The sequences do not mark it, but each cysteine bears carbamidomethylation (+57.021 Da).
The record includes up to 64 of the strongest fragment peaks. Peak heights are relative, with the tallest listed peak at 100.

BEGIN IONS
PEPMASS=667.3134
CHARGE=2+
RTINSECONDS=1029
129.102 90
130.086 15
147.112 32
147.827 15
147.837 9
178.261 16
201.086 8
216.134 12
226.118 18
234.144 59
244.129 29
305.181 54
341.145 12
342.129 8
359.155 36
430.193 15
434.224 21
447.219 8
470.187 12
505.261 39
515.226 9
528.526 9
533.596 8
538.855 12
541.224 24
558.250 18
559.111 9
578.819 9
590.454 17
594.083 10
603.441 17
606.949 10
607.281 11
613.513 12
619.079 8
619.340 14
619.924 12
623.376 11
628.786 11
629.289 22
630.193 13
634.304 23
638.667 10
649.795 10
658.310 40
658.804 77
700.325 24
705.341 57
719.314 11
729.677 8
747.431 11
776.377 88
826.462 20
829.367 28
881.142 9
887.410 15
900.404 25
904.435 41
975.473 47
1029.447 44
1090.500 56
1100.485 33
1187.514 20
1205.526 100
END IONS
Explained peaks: 147.11 is y1 +K; 234.14 is y2 +S; 305.18 is y3 +A; 434.22 is y4 +E; 505.26 is y5 +A; 634.30 is y6 +E; 705.34 is y7 +A; 776.38 is y8 +A; 904.44 is y9 +Q; 975.47 is y10 +A; 1090.50 is y11 +D; 1205.53 is y12 +D; 244.13 is b2 +KD; 359.16 is b3 +D; 430.19 is b4 +A; 558.25 is b5 +Q; 629.29 is b6 +A; 700.33 is b7 +A; 829.37 is b8 +E; 900.40 is b9 +A; 1029.45 is b10 +E; 515.23 is b10++; 1100.49 is b11 +A; 1187.51 is b12 +S; 129.10 is y1-H2O; 130.09 is y1-NH3; 887.41 is y9-NH3; 226.12 is b2-H2O; 341.15 is b3-H2O; 342.13 is b3-NH3; 541.22 is b5-NH3; 216.13 is a2; 658.31 is precursor-H2O++; 658.80 is precursor-NH3++; 201.09 is int(AE)
Putative peptide: KDDAQAAEAEASK (99%)
PTMs: none
Formula: C53H88N16O24
Precursor error: -2.6 ppm
Share of listed intensity explained: 79%
Bonds covered: 12 of 12
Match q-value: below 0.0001
Source protein: Neuromodulin (GAP43, A0A8I5N5I7)
Position in protein: 91-103
Residues the ladder does not order: none

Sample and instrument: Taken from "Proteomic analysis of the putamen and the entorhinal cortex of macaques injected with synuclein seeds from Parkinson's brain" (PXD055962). Conditions of this sample: organism: Papio (baboon). The protein sample was treated with trypsin for digestion. Instrument = Orbitrap Fusion Lumos; fragmentation = HCD.